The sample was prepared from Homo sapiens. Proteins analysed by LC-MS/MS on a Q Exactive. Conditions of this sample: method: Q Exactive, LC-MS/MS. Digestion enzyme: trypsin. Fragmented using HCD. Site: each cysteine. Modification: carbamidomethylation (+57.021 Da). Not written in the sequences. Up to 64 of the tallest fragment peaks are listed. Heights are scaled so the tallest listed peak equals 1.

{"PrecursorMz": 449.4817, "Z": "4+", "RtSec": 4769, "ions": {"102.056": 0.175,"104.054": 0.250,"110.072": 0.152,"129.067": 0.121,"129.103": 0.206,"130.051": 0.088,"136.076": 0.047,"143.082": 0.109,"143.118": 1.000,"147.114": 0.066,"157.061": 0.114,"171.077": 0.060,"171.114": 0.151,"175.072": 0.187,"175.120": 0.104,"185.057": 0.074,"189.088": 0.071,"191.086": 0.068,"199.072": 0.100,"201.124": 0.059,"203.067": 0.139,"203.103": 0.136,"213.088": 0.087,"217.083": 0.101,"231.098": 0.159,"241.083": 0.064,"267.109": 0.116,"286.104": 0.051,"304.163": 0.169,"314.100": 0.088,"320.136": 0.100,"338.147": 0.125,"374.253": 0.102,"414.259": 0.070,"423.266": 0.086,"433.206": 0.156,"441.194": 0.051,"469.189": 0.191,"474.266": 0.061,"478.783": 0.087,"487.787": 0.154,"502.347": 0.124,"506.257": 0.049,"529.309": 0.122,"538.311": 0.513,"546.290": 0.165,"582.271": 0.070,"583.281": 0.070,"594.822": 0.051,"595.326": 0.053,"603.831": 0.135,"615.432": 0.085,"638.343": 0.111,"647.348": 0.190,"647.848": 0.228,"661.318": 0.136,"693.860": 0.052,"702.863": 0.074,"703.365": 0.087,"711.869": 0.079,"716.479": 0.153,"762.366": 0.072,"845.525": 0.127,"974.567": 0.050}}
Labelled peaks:
  102.06 E immonium
  104.05 M immonium
  129.10 y1-H2O
  143.12 a2
  147.11 y1
  171.11 b2
  175.07 int N[Deamidated]S-CO
  185.06 int N[Deamidated]S-H2O
  189.09 int SE-CO
  199.07 int SE-H2O
  201.12 y2-NH3
  203.07 int N[Deamidated]S
  203.10 int TE-CO
  213.09 int TE-H2O
  217.08 int SE
  231.10 int TE
  374.25 y3
  414.26 y7-H2O(2+)
  423.27 y7(2+)
  478.78 y8-H2O(2+)
  487.79 y8(2+)
  502.35 y4
  529.31 y9-H2O(2+)
  538.31 y9(2+)
  594.82 y10-H2O(2+)
  595.33 y10-H2O(2+) M+1
  603.83 y10(2+)
  615.43 y5
  638.34 y11-H2O(2+)
  647.35 y11(2+)
  647.85 y11(2+) M+1
  702.86 y12-H2O(2+)
  703.37 y12-H2O(2+) M+1
  711.87 y12(2+)
  716.48 y6
  845.53 y7
  974.57 y8
Best match: GLN[Deamidated]SESMTEETLKRAK
Estimated confidence: high
Not ruled out: none found
Formula: C73H127N21O29S; Calculated mass: 1793.8829 Da; Mass error: +8.2 ppm; Bonds covered: 12 of 15; Residues the ladder does not order: G1-L2, N3-S4, R14-A15